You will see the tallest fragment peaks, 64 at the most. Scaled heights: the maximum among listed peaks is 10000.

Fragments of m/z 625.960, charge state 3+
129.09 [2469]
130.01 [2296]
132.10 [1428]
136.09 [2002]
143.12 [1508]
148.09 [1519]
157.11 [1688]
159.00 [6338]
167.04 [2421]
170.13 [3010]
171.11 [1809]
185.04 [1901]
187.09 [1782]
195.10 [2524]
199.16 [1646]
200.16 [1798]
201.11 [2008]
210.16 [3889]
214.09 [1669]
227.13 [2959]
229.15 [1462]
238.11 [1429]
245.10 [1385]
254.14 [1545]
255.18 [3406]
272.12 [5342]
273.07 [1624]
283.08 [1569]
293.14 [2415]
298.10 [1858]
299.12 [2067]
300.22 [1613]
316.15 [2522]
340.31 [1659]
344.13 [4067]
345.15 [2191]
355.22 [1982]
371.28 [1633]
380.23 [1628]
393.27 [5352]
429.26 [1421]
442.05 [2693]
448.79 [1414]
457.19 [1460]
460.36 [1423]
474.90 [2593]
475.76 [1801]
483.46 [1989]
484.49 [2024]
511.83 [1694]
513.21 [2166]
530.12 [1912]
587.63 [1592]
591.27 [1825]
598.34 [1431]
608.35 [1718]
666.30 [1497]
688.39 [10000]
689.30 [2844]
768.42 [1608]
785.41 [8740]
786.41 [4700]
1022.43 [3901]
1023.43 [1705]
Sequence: WLDDLLAS[Phospho]PPPNSGSAR (high, 99%)
Monoisotopic mass: 1874.8564 Da | Share of listed intensity explained: 36% | Species: Mus musculus | Order taken from the database: W1-D4, L5-S8, N12-R17
Peak identities: 591.27: y6+ | 688.39: y7+ | 785.41: y8+ | 393.27: y8++ | 442.05: y9++ | 530.12: b4+ | 157.11: y1-H2O+ | 229.15: y2-NH3+ | 316.15: y3-NH3+ | 448.79: b8-H3PO4++ | 272.12: a2+ | 159.00: imm W | 689.30: y7+ isotope | 786.41: y8+ isotope

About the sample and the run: The origin of the sample is Mus musculus. Measured on Orbitrap Fusion Lumos. Fragment m/z values are accurate only to about 0.5.